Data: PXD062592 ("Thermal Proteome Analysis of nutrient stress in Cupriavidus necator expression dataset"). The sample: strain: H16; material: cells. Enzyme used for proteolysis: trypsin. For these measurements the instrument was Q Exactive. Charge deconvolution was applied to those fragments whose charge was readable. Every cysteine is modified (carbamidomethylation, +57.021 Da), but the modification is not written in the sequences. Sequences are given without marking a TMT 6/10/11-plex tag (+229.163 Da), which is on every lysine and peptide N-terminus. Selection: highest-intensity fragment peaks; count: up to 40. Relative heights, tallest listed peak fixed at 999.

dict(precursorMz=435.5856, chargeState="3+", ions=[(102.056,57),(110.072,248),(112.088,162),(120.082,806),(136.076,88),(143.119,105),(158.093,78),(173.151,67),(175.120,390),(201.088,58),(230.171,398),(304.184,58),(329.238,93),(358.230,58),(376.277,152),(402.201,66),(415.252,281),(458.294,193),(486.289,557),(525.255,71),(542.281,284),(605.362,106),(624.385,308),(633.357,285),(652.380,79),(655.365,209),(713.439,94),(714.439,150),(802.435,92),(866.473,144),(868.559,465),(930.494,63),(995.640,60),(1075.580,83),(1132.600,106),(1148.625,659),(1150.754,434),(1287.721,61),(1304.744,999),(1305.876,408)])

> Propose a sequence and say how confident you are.
  GAGAFLNNRR	0.99

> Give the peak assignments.
112.088 → immonium R-NH3
120.082 → immonium F
158.093 → y1-NH3
175.120 → y1
230.171 → whole tag
358.230 → b2
415.252 → b3
458.294 → a4
486.289 → b4
542.281 → y4-NH3
605.362 → a5
633.357 → b5
655.365 → y5-NH3
802.435 → y6-NH3
930.494 → y8-NH3
1304.744 → precursor

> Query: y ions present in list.
y1.